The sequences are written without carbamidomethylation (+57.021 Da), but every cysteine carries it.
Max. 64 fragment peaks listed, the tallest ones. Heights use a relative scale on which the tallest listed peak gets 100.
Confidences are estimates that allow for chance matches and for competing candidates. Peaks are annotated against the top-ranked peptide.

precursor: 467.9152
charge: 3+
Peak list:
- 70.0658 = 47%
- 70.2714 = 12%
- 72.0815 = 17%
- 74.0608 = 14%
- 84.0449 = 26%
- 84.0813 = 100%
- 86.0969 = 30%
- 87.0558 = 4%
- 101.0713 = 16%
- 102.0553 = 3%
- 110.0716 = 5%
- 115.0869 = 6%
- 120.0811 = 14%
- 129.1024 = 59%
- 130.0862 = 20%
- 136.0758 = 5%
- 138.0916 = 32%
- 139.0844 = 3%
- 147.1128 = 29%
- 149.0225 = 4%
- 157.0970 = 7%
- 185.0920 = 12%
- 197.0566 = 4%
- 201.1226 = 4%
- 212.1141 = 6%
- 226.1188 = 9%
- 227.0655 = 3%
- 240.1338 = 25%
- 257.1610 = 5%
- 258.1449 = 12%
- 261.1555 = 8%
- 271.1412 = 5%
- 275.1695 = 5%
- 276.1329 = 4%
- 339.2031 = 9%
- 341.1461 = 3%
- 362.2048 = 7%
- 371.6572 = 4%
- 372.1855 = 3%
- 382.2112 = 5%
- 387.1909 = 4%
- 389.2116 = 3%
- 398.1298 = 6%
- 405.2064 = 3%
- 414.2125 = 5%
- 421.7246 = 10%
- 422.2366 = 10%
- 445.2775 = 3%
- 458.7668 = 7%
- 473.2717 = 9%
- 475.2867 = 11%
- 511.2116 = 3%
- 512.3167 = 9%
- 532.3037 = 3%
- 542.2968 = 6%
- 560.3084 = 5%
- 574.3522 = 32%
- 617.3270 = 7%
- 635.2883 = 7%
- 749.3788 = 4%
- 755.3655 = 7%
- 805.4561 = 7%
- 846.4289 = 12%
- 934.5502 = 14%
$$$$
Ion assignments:
147.11  y1+ +K
74.06  y1++
261.16  y2+ +N
389.21  y3+ +Q
617.33  y5+ +DI
421.72  y7++ +PQ
473.27  b5+
560.31  b6+ +S
129.10  y1-H2O+
130.09  y1-NH3+
372.19  y3-NH3+
542.30  b6-H2O+
445.28  a5+
341.15  internal PQD
70.07  imm P
72.08  imm V
84.04  imm Q-NH3
84.08  imm K-NH3
86.10  imm L/I
87.06  imm N
101.07  imm Q
Possible peptides:
* KTSGVSPQDIQNK (prob. 99%)
Modifications: none
Chemical formula: C58H100N18O22
Precursor mass error: -1.6 ppm
Bonds covered: 6 of 12
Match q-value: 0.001
Order not shown by the fragments: K1-V5, P7-Q8, D9-I10

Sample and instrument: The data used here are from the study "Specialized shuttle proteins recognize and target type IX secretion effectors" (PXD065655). The sample comes from Flavobacterium johnsoniae. The sample: strain: CJ1827 (streptomycin-resistant derivative of ATCC 17061); material: cell lysate; medium: Casitone Yeast Extract (CYE); extract: anti-GFP co-immunoprecipitation after DSSO cross-linking. Proteolytic enzyme: trypsin. Mass spectrometer: Q Exactive Plus. Where isotope peaks gave a fragment's charge, it was converted to its singly charged m/z.